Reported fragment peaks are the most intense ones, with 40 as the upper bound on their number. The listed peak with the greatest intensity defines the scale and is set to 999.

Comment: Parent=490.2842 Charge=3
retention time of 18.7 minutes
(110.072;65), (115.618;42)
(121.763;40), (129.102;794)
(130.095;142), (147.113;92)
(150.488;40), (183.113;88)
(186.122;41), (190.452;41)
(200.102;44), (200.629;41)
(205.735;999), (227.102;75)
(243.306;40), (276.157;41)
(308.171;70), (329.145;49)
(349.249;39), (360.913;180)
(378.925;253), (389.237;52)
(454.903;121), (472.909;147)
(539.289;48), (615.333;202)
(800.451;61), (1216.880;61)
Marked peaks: 147.113 = y1, 276.157 = y2, 389.237 = y3, 615.333 = y5, 308.171 = y5++, 800.451 = y7, 129.102 = y1-H2O, 539.289 = b5-NH3
Leading candidate: KVAQELGKPELEK, probability 0.90
Molecular formula: C65H113N17O21 | Monoisotopic mass: 1467.8297 Da | Error: +0.7 ppm | Intensity explained: 35% | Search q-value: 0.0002 | Observed mass: 1467.831 Da | Order taken from the database: K1-L6, G7-K8, P9-E10

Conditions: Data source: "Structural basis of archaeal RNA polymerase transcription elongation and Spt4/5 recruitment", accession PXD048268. The sample was obtained from Pyrococcus furiosus. Sample details: strain: HisOnly; material: His-tag affinity eluate from cell lysate; genotype: plasmid expressing 6xHis-tag only; treatment: pulldown bait: His-tag only (control); time: 12 hours growth; medium: half-strength SME with yeast extract, peptone, pyruvate; setting: 95 °C, anaerobic. The peptides result from digestion with trypsin. MS instrument: Q Exactive HF.